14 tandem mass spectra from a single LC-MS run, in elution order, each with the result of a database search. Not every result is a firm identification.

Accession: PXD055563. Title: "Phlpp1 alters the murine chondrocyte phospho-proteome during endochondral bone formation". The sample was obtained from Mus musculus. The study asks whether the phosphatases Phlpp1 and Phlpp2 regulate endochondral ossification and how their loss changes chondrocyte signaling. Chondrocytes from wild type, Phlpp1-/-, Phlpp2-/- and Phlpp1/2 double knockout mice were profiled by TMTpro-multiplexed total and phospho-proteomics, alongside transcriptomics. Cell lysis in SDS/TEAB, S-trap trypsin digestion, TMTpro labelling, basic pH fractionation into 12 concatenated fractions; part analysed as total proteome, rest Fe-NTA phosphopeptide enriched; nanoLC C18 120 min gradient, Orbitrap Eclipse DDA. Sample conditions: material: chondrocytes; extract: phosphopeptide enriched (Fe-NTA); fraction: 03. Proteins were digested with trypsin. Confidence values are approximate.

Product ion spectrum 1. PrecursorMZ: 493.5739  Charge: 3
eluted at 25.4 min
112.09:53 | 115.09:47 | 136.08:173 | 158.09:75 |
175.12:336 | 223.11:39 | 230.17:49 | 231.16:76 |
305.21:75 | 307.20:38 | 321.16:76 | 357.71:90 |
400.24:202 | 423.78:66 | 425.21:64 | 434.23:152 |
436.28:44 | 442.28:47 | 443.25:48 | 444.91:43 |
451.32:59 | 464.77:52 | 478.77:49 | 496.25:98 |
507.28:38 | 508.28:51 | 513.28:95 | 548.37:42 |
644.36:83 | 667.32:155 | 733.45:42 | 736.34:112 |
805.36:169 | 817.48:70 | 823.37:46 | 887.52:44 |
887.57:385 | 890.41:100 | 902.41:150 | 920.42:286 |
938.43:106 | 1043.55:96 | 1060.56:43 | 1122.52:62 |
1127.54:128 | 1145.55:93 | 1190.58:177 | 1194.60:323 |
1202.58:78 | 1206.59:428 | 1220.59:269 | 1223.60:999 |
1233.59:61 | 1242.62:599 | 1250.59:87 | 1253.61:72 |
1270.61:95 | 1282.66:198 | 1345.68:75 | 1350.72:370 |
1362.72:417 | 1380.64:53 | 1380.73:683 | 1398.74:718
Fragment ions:
* 112.09 = imm(R-17)
* 136.08 = imm(Y)
* 158.09 = y1-17
* 175.12 = y1
* 231.16 = b1^2+
* 305.21 = intact tag
* 321.16 = y2-17
* 357.71 = b4-98^2+
* 425.21 = y3
* 443.25 = b6-98^2+
* 478.77 = b7-98^2+
* 496.25 = y4
* 667.32 = y6
* 736.34 = y7-98
* 823.37 = y8-98
* 920.42 = y9-98
* 1043.55 = b8-98
Call: (tmtpro)-RPSS(ph)GNASYR (0.85); alternatively (tmtpro)-RPS(ph)SGNASYR (0.10)
The peaks do not settle the modification site.
Modifications: a TMTpro tag on the N-terminus and phosphorylation on S4
Neutral mass: 1477.700 Da
Stretches of unproven order: P2-S4, G5-N6, S8-Y9

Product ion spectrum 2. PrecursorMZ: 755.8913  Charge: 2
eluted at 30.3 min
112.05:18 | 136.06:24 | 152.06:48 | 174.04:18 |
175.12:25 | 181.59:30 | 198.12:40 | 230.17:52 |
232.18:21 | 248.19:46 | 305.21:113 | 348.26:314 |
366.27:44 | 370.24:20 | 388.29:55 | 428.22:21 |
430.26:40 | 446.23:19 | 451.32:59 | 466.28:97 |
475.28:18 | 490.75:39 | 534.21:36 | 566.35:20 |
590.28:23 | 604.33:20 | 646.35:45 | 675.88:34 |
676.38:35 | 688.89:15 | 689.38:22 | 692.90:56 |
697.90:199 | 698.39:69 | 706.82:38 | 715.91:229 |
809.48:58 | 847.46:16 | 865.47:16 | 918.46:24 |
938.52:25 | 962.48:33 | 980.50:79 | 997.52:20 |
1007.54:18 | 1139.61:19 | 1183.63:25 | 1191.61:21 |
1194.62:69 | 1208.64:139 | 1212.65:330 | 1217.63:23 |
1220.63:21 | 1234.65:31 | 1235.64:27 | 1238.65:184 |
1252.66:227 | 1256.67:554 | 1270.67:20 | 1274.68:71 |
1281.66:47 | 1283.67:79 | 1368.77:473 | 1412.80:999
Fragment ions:
* 305.21 = intact tag
* 451.32 = y1
* 475.28 = b2-98
* 566.35 = y2
* 604.33 = b3-98
* 809.48 = y4
* 847.46 = b5-98
* 938.52 = y5
* 962.48 = b6-98
* 1007.54 = y6-98
Call: (tmtpro)-TS(ph)ESRDK(tmtpro) (0.55); alternatively (tmtpro)-T(ph)SESRDK(tmtpro) (0.35)
The peaks do not settle the modification site.
Neutral mass: 1509.768 Da

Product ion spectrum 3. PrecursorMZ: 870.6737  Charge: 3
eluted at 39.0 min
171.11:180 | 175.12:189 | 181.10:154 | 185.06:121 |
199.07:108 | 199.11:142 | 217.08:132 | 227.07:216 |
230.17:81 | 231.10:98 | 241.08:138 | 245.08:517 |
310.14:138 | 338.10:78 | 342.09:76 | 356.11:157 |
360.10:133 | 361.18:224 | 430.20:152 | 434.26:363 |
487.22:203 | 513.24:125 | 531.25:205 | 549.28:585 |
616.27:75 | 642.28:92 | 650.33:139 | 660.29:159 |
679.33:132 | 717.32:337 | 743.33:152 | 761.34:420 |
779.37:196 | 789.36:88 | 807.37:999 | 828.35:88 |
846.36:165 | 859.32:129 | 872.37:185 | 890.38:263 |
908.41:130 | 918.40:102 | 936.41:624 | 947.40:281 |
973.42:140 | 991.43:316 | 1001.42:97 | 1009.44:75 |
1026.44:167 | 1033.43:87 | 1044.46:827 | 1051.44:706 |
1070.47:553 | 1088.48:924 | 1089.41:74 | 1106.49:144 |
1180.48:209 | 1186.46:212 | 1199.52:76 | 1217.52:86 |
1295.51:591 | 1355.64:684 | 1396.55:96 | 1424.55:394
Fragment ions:
* 171.11 = int. PT-28
* 175.12 = y1
* 181.10 = y3^2+
* 199.11 = int. PT
* 217.08 = int. DE-28
* 227.07 = int. DE-18
* 231.10 = int. TE
* 245.08 = int. DE
* 342.09 = int. DED-18
* 360.10 = int. DED
* 361.18 = y3
* 430.20 = y4-98
* 434.26 = b1
* 531.25 = y5-98
* 549.28 = b2
* 650.33 = a3
* 660.29 = y6-98
* 761.34 = y7-98
* 779.37 = a4
* 789.36 = b4-18
* 807.37 = b4
* 859.32 = y7
* 890.38 = y8-98
* 908.41 = a5
* 918.40 = b5-18
* 936.41 = b5
* 991.43 = y9-98
* 1033.43 = b6-18
* 1051.44 = b6
* 1088.48 = y10-98
* 1089.41 = y9
* 1180.48 = b7
* 1186.46 = y10
* 1217.52 = y11-98
* 1295.51 = b8
* 1396.55 = a9
* 1424.55 = b9
Call: (tmtpro)-EDEEEDEDEPTETETS(ph)GER (0.95)
Modifications: a TMTpro tag on the N-terminus and phosphorylation on S16
Neutral mass: 2608.999 Da
Stretches of unproven order: T11-E12, T13-S16, G17-E18

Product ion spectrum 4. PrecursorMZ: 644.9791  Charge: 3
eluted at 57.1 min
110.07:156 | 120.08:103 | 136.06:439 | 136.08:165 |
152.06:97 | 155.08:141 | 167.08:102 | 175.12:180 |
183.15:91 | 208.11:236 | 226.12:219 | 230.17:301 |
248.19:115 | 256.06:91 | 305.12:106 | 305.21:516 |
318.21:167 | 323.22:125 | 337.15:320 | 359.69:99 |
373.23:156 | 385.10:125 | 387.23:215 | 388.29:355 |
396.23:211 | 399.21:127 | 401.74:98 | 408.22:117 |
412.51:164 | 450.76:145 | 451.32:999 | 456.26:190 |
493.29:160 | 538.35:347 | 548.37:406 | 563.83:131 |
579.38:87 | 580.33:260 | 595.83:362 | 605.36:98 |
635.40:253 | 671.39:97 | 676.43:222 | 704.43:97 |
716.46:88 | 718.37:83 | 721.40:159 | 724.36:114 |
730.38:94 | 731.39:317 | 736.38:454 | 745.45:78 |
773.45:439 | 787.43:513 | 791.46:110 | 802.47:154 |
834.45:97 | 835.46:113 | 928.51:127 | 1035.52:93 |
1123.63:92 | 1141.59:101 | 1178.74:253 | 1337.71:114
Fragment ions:
* 305.21 = intact tag
* 318.21 = y3^2+
* 396.23 = y5-98^2+
* 451.32 = y1
* 493.29 = b2
* 538.35 = y2
* 580.33 = b3
* 635.40 = y3
* 704.43 = y4-98
* 736.38 = b5-98
* 791.46 = y5-98
Call: (tmtpro)-TSSSS(ph)PLSS(ph)PSK(tmtpro) (0.75); alternatively (tmtpro)-TSSS(ph)SPLSS(ph)PSK(tmtpro) (0.15); alternatively (tmtpro)-TSSSS(ph)PLS(ph)SPSK(tmtpro) (0.05)
The peaks do not settle the modification site.
Neutral mass: 1931.915 Da

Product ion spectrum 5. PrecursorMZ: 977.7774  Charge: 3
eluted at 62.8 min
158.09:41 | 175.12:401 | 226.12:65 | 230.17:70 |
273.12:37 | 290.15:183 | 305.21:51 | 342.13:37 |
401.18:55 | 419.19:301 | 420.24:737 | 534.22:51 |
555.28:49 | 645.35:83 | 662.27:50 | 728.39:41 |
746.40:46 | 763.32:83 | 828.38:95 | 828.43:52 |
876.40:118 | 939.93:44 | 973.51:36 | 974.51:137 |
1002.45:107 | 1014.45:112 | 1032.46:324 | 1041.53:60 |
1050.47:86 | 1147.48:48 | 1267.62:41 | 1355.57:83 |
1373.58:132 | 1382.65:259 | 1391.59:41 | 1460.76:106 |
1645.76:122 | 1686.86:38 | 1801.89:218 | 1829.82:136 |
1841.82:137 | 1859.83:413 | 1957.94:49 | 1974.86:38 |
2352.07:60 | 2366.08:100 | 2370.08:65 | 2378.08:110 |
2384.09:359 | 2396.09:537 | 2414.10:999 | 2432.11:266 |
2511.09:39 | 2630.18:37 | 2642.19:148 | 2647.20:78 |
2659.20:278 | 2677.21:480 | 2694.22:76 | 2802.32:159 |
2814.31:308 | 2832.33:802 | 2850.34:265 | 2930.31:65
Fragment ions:
* 158.09 = y1-17
* 175.12 = y1
* 226.12 = int. PQ
* 273.12 = y2-17
* 290.15 = y2
* 305.21 = intact tag
* 342.13 = int. PED
* 401.18 = y3-18
* 419.19 = y3
* 420.24 = b1
* 534.22 = y4
* 555.28 = int. PQTLD
* 645.35 = b3
* 662.27 = y5
* 728.39 = b4-18
* 746.40 = b4
* 763.32 = y6
* 876.40 = y7
* 974.51 = b6
* 1032.46 = y9-98
* 1147.48 = y10-98
* 1373.58 = y12-98
* 1460.76 = b11
* 1686.86 = b13
* 1801.89 = b14
* 1859.83 = y17-98
* 1957.94 = b16-98
* 1974.86 = y18-98
* 2414.10 = y22-98
* 2642.19 = b21
Call: (tmtpro)-DPQTLDSSVGRPEDSS(ph)LTQDEDR (0.70); alternatively (tmtpro)-DPQTLDSSVGRPEDS(ph)SLTQDEDR (0.30)
The peaks do not settle the modification site.
Neutral mass: 2930.310 Da

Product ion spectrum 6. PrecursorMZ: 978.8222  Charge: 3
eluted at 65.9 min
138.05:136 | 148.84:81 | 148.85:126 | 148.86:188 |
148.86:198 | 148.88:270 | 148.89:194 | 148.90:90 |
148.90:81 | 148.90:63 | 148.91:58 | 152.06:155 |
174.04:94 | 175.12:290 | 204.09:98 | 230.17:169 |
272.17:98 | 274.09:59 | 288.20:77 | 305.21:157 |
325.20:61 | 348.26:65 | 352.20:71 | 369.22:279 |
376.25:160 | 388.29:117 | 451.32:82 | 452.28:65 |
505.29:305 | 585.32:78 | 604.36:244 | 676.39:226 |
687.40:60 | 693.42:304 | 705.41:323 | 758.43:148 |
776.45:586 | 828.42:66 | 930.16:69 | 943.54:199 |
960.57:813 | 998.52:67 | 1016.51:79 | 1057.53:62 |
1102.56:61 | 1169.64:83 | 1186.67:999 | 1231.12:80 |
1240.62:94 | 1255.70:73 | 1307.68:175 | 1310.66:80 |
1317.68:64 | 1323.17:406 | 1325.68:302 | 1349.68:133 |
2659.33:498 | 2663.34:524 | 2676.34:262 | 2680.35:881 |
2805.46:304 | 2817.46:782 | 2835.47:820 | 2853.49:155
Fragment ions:
* 175.12 = y1
* 272.17 = y2
* 305.21 = intact tag
* 325.20 = int. PAR
* 348.26 = a1
* 352.20 = y3-17
* 369.22 = y3
* 376.25 = b1
* 452.28 = y8^2+
* 505.29 = b2
* 585.32 = y11-17^2+
* 604.36 = b3
* 676.39 = y6-17
* 687.40 = b4-18
* 693.42 = y6
* 705.41 = b4
* 758.43 = b5-18
* 776.45 = b5
* 943.54 = y9-17
* 960.57 = y9
* 1169.64 = y11-17
* 1186.67 = y11
* 1231.12 = y25-98^2+
* 1255.70 = y12-98
Call: (tmtpro)-AEVTAPSTSSSATSS(ph)PEGPLPARPPR (0.70); alternatively (tmtpro)-AEVTAPS(ph)TSSSATSSPEGPLPARPPR (0.10)
The peaks do not settle the modification site.
Neutral mass: 2933.445 Da

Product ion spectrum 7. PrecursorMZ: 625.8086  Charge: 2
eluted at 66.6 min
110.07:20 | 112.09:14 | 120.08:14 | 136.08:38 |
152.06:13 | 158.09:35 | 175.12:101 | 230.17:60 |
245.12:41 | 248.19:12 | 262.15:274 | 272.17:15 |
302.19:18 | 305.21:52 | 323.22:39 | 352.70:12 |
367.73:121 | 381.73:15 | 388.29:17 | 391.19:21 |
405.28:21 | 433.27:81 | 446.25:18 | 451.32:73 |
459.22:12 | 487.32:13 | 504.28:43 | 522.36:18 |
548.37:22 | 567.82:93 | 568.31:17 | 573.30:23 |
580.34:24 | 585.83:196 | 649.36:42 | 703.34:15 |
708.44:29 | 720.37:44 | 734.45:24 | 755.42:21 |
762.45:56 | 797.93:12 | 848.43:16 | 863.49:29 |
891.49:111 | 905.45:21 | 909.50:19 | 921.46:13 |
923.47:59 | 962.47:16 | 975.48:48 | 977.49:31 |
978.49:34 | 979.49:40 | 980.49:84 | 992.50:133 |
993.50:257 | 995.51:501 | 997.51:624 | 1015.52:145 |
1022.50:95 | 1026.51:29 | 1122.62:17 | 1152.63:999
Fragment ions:
* 112.09 = imm(R-17)
* 120.08 = imm(F)
* 158.09 = y1-17
* 175.12 = y1
* 245.12 = y2-17
* 262.15 = y2
* 305.21 = intact tag
* 391.19 = y3
* 405.28 = a1
* 433.27 = b1
* 504.28 = y4
* 573.30 = y5-98
* 580.34 = b2
* 649.36 = b3-98
* 720.37 = y6-98
* 762.45 = b4-98
* 891.49 = b5-98
Call: (tmtpro)-QFS(ph)LESR (0.99)
Modifications: a TMTpro tag on the N-terminus and phosphorylation on S3
Neutral mass: 1249.603 Da
Stretches of unproven order: none

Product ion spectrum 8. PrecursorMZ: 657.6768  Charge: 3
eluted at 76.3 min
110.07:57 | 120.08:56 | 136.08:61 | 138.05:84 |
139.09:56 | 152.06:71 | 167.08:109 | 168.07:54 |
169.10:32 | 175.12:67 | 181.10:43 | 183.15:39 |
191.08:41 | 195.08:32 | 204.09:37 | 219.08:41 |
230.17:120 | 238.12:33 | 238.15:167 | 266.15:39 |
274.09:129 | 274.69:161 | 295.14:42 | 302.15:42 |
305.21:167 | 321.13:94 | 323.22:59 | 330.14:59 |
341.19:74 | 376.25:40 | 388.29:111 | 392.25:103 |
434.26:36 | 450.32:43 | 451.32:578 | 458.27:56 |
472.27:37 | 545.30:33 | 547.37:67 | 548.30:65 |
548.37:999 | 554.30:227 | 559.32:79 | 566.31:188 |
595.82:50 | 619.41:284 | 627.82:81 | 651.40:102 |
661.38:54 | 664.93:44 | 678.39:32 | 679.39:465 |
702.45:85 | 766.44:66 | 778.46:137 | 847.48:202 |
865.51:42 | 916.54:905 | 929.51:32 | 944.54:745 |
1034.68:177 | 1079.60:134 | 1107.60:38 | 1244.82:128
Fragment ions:
* 136.08 = imm(Y)
* 169.10 = int. AP
* 191.08 = int. M(ox)A-28
* 219.08 = int. M(ox)A
* 274.69 = y2^2+
* 305.21 = intact tag
* 392.25 = b1
* 451.32 = y1
* 548.30 = b3-18
* 548.37 = y2
* 566.31 = b3
* 619.41 = y3
* 651.40 = a4
* 661.38 = b4-18
* 679.39 = b4
* 702.45 = y4-64
* 766.44 = y4
* 778.46 = b5
* 847.48 = b6-98
* 865.51 = y5-64
* 929.51 = y5
* 944.54 = b7-98
* 1107.60 = b8-98
Call: (tmtpro)-SSSLVS(ph)PYM(ox)APK(tmtpro) (0.99)
Modifications: a TMTpro tag on the N-terminus, phosphorylation on S6, oxidation on M9 and a TMTpro tag on K12
Neutral mass: 1970.009 Da
Stretches of unproven order: S6-P7

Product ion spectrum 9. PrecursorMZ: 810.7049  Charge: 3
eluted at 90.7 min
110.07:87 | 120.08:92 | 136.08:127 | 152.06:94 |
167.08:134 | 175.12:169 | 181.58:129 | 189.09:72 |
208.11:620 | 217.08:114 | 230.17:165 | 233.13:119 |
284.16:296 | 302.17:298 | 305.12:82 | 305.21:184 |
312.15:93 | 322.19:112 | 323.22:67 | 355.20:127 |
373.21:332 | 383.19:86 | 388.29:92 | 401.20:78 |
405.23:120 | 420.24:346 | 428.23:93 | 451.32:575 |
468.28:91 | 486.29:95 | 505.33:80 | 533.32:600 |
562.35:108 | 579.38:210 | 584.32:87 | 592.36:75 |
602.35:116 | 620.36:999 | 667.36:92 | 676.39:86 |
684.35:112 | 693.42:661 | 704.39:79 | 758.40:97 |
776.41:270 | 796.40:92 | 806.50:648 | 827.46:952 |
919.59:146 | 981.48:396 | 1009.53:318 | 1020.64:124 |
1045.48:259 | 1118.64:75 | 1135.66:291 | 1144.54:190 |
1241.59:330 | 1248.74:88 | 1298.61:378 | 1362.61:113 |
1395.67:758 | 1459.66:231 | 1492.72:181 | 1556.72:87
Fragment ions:
* 120.08 = imm(F)
* 136.08 = imm(Y)
* 175.12 = y1
* 305.21 = intact tag
* 322.19 = y2
* 420.24 = b1
* 505.33 = a2
* 533.32 = b2
* 584.32 = y4
* 592.36 = a3
* 602.35 = b3-18
* 620.36 = b3
* 667.36 = y5-64
* 776.41 = b5-98
* 796.40 = y6-64
* 981.48 = y8-64
* 1045.48 = y8
* 1144.54 = y9-64
* 1241.59 = y10-64
* 1298.61 = y11-64
* 1362.61 = y11
* 1395.67 = y12-64
* 1459.66 = y12
* 1492.72 = y13-64
* 1556.72 = y13
Call: (tmtpro)-DLSSS(ph)PPGPYGQEM(ox)YVFR (0.75); alternatively (tmtpro)-DLSS(ph)SPPGPYGQEM(ox)YVFR (0.20)
The peaks do not settle the modification site.
Neutral mass: 2429.093 Da

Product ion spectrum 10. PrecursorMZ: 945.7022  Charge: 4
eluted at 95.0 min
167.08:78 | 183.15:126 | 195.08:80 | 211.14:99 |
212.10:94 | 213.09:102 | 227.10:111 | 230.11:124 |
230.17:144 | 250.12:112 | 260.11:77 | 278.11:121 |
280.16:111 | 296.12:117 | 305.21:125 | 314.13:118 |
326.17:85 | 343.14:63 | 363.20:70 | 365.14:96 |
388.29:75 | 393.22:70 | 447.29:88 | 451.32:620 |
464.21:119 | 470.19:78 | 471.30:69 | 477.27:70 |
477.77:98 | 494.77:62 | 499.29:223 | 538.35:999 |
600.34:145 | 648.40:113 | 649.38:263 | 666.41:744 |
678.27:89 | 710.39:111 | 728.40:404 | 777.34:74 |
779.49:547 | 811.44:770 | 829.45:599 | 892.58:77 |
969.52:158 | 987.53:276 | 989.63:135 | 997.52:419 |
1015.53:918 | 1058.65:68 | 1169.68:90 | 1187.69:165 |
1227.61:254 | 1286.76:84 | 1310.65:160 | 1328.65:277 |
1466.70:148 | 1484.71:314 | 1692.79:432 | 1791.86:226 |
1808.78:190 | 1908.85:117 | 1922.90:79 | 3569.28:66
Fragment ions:
* 183.15 = int. PL-28
* 211.14 = int. PL
* 212.10 = int. TQ-18
* 213.09 = int. PD
* 227.10 = int. PE
* 230.11 = int. TQ
* 260.11 = int. MQ
* 296.12 = int. PDT-18
* 305.21 = intact tag
* 314.13 = int. PDT
* 326.17 = int. PEV
* 451.32 = y1
* 471.30 = a2
* 499.29 = b2
* 538.35 = y2
* 600.34 = b3
* 648.40 = y3-18
* 649.38 = y3-17
* 666.41 = y3
* 710.39 = b4-18
* 728.40 = b4
* 779.49 = y4
* 811.44 = b5-18
* 829.45 = b5
* 892.58 = y5
* 987.53 = a6
* 989.63 = y6
* 997.52 = b6-18
* 1015.53 = b6
* 1058.65 = y7-98
* 1187.69 = y8-98
* 1227.61 = b8
* 1286.76 = y9-98
* 1310.65 = b9-18
* 1328.65 = b9
* 1484.71 = b11-98
* 1808.78 = b13
Call: (tmtpro)-GHTQTWPDTSS(ph)PEVMQTQVES(ph)PLLQSK(tmtpro) (0.80); alternatively (tmtpro)-GHTQTWPDTS(ph)SPEVMQTQVES(ph)PLLQSK(tmtpro) (0.20)
The peaks do not settle the modification site.
Neutral mass: 3778.780 Da

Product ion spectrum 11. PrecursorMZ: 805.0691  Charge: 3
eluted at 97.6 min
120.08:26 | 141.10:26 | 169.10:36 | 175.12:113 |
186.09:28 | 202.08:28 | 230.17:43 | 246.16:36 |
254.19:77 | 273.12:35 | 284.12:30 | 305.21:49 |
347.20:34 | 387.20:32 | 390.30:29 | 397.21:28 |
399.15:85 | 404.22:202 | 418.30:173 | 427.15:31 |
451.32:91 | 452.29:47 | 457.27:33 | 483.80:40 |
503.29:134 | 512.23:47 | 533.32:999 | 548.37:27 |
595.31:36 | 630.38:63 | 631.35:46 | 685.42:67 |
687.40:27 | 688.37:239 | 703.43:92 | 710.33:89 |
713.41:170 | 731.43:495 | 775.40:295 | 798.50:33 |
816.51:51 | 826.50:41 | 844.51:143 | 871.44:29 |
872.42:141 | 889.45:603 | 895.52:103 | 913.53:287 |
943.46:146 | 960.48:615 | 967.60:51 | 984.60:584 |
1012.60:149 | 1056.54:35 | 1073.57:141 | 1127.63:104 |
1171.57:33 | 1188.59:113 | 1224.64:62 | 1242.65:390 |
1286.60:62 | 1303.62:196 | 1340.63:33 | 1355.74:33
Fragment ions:
* 175.12 = y1
* 186.09 = int. AN
* 202.08 = int. NS
* 246.16 = y2
* 273.12 = int. ANS
* 305.21 = intact tag
* 347.20 = y3
* 387.20 = y4-17
* 390.30 = a1
* 404.22 = y4
* 418.30 = b1
* 503.29 = y5
* 533.32 = b2
* 630.38 = b3
* 631.35 = y6
* 688.37 = y7
* 703.43 = a4
* 713.41 = b4-18
* 731.43 = b4
* 775.40 = y8
* 816.51 = a5
* 826.50 = b5-18
* 844.51 = b5
* 871.44 = y9-18
* 872.42 = y9-17
* 889.45 = y9
* 913.53 = b6-98
* 943.46 = y10-17
* 960.48 = y10
* 1012.60 = b7-98
* 1056.54 = y11-17
* 1073.57 = y11
* 1127.63 = b8-98
* 1171.57 = y12-17
* 1188.59 = y12
* 1242.65 = b9-98
* 1286.60 = y13-17
* 1303.62 = y13
* 1340.63 = b9
* 1355.74 = b10-98
Call: (tmtpro)-LDPTLS(ph)VDDLANSGQVGTAR (0.99)
Modifications: a TMTpro tag on the N-terminus and phosphorylation on S6
Neutral mass: 2412.185 Da
Stretches of unproven order: S6-V7

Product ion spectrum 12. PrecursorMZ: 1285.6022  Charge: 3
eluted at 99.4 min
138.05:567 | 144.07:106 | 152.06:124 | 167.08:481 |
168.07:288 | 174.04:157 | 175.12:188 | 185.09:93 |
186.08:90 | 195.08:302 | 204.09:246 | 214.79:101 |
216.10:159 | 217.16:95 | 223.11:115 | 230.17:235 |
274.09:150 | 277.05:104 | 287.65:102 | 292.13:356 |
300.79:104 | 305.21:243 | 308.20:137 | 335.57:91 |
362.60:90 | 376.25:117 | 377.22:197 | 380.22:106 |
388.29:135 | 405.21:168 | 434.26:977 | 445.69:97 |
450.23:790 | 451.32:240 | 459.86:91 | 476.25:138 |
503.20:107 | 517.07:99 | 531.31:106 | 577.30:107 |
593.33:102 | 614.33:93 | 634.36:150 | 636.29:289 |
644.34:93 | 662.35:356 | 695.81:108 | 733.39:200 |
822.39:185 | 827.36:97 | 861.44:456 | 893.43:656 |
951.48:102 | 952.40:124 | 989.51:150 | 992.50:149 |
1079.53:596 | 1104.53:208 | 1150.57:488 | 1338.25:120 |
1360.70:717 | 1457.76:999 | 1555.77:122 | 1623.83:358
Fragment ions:
* 175.12 = y1
* 216.10 = int. NT
* 305.21 = intact tag
* 308.20 = int. PPL
* 434.26 = b1
* 450.23 = y4
* 531.31 = b2
* 634.36 = a3
* 636.29 = y6
* 644.34 = b3-18
* 662.35 = b3
* 733.39 = b4
* 822.39 = y8
* 861.44 = b5
* 893.43 = y9
* 989.51 = b6
* 992.50 = y10
* 1079.53 = y11
* 1104.53 = b7
* 1150.57 = y12
* 1360.70 = y14
* 1457.76 = y15
* 1623.83 = y17-98
Call: (tmtpro)-EPMAQQDSGQNTSVQPMPS(ph)PPLASVASVADSSTR (0.90); alternatively (tmtpro)-EPMAQQDS(ph)GQNTSVQPMPSPPLASVASVADSSTR (0.05)
The peaks do not settle the modification site.
Modifications: a TMTpro tag on the N-terminus and phosphorylation on S19
Neutral mass: 3853.785 Da
Stretches of unproven order: S8-S19, P21-L22, S27-V28, A29-D30, S31-T33

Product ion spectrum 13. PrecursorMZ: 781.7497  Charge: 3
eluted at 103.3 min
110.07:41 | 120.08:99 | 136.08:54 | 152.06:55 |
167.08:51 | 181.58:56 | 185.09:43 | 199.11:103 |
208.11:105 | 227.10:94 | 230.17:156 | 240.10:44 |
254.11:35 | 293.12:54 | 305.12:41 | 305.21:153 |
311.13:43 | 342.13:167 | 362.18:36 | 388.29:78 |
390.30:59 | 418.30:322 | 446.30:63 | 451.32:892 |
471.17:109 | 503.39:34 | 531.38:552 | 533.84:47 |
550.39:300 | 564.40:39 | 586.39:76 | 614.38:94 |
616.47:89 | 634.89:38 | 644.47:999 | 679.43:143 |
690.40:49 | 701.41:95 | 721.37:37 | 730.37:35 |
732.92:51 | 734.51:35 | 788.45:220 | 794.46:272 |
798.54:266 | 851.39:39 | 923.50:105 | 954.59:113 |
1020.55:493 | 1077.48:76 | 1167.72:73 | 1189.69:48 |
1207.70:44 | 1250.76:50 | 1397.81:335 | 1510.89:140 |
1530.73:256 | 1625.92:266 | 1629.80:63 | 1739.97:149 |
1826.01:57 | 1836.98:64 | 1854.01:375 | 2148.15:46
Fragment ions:
* 167.08 = int. PS-18
* 185.09 = int. PS
* 199.11 = int. PE-28
* 227.10 = int. PE
* 305.21 = intact tag
* 342.13 = int. PED
* 390.30 = a1
* 418.30 = b1
* 451.32 = y1
* 471.17 = int. PEDE
* 503.39 = a2
* 531.38 = b2
* 550.39 = y2
* 616.47 = a3
* 644.47 = b3
* 679.43 = y3
* 794.46 = y4
* 798.54 = b5
* 923.50 = y5
* 954.59 = b7-98
* 1020.55 = y6
Call: (tmtpro)-LLLPGSS(ph)PSSPEDEVK(tmtpro) (0.70); alternatively (tmtpro)-LLLPGS(ph)SPSSPEDEVK(tmtpro) (0.15); alternatively (tmtpro)-LLLPGSSPSS(ph)PEDEVK(tmtpro) (0.10)
The peaks do not settle the modification site.
Neutral mass: 2342.227 Da

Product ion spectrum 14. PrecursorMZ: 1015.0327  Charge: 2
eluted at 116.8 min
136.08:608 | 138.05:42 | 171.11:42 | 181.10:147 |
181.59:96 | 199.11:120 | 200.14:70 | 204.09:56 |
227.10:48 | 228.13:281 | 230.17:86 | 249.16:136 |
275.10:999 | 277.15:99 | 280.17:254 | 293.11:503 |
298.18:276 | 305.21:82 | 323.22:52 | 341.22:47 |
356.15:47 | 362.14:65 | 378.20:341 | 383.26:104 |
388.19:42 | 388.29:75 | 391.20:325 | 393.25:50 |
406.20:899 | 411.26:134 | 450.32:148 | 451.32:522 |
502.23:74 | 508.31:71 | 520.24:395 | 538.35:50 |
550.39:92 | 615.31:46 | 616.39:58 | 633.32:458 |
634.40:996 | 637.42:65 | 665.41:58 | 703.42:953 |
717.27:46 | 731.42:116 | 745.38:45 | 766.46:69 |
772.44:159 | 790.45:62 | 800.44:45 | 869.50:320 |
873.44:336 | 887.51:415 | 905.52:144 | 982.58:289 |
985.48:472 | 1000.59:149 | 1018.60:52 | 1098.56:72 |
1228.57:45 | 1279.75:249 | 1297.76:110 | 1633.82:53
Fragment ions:
* 136.08 = imm(Y)
* 275.10 = b2-18
* 280.17 = int. LPS-18
* 293.11 = b2
* 298.18 = int. LPS
* 305.21 = intact tag
* 341.22 = int. INL
* 378.20 = a3
* 388.19 = b3-18
* 391.20 = int. YIN
* 406.20 = b3
* 451.32 = y1
* 502.23 = b4-18
* 520.24 = b4
* 538.35 = y2
* 615.31 = b5-18
* 633.32 = b5
Call: (ac)-SYINLPT(ph)VLPSSPSK(tmtpro) (0.55); alternatively (ac)-SYINLPTVLPSS(ph)PSK(tmtpro) (0.30); alternatively (ac)-SYINLPTVLPS(ph)SPSK(tmtpro) (0.05)
The peaks do not settle the modification site.
Neutral mass: 2028.051 Da